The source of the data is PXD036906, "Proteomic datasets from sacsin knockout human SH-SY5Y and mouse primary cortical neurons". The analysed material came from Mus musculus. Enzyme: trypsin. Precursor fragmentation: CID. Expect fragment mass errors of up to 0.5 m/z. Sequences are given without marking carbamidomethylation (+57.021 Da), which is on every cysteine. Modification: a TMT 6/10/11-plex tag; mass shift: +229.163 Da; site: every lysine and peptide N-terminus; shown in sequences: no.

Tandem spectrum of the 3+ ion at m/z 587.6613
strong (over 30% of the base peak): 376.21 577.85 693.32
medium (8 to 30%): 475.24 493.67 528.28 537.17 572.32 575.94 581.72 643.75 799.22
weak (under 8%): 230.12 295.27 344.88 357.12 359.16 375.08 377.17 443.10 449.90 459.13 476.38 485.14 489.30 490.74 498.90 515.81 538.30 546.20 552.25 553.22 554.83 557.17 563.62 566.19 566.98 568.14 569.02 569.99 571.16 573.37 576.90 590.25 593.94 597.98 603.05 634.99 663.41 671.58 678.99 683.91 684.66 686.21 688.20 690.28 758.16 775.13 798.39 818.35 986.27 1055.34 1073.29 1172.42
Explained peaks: no assignments
Match: no reliable match
Precursor neutral mass: 1759.962 Da